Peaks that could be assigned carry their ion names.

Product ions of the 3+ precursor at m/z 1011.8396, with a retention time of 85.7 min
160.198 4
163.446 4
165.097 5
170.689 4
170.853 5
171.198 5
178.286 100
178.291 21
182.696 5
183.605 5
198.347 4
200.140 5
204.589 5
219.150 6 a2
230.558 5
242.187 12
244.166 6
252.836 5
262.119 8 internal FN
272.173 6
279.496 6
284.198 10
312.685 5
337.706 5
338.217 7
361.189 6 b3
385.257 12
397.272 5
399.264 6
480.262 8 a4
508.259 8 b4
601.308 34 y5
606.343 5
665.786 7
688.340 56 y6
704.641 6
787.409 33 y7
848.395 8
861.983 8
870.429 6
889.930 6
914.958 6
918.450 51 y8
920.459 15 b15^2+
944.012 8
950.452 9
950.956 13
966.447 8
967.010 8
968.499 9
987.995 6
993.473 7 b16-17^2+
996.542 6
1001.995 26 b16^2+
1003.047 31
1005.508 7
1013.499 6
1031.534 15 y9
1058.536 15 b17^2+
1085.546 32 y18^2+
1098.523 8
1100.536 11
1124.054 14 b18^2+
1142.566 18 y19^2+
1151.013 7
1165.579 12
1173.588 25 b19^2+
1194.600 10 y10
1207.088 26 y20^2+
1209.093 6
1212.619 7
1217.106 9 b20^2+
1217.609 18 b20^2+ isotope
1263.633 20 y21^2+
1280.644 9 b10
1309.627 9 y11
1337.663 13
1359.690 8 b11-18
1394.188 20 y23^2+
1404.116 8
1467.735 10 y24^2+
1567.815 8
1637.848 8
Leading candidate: VFNFIENPYRPVTFDYLMVSPQNSR (prob. 0.99)
Formula: C140H205N35O39S
Precursor error: +3.8 ppm
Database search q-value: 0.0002
Protein match: Polyphosphate kinase (ppk, P0A7B2)
Protein positions: 487-511
Taxon: Escherichia coli
Order not fixed by the main ion series: P8-R10, P11-F14, P21-R25

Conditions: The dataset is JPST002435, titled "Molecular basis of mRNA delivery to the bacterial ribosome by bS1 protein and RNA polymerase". Species of origin: Escherichia coli. Conditions of this sample: fraction: peptide SEC fraction 8. Proteins were proteolysed with trypsin. Spectra were recorded on Orbitrap Fusion Lumos using HCD fragmentation.